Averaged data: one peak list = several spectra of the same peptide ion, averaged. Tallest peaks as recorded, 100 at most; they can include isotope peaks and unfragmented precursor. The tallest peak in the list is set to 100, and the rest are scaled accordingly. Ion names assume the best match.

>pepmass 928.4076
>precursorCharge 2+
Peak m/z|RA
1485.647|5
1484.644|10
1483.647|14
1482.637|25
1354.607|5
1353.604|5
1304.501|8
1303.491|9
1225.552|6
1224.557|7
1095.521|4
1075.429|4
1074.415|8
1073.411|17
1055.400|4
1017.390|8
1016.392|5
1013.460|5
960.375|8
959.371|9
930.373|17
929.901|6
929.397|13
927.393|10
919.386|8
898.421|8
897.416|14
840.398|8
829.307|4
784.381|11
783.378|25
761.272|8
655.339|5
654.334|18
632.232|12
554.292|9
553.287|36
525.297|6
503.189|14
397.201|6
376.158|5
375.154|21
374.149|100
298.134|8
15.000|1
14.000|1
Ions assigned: y3+ +PEE at 374.149, y4+ +E at 503.189, y5+ +E at 632.232, y6+ +E at 761.272, y8+ +PT at 959.371, y9+ +G at 1016.392, y10+ +G at 1073.411, y12+ +TE at 1303.491, b3+ +PAE at 298.134, b4+ +V at 397.201, b6+ +GV at 553.287, b7+ +T at 654.334, b8+ +E at 783.378, b9+ +G at 840.398, b10+ +G at 897.416, b12+ +PT at 1095.521, b13+ +E at 1224.557, b14+ +E at 1353.604, b15+ +E at 1482.637, y10-H2O+ at 1055.400, a6+ at 525.297, parent-H2O++ at 919.386, y3+ 13C at 375.154, y3+ 13C2 at 376.158, b6+ 13C at 554.292, b7+ 13C at 655.339, b8+ 13C at 784.381, b10+ 13C at 898.421, y8+ 13C at 960.375, y10+ 13C at 1074.415, y10+ 13C2 at 1075.429, b13+ 13C at 1225.552, y12+ 13C at 1304.501, b14+ 13C at 1354.607, b15+ 13C at 1483.647, b15+ 13C2 at 1484.644, b15+ 13C3 at 1485.647
Candidate: PAEVGVTEGGPTEEEPEE - secure
Modified residues: none | Molecular formula: C77H118N18O35 | Share of listed intensity explained: 88% | Cleavages seen: 11 of 17

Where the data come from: Derived from Zea mays. Note that fragmentation was by CID.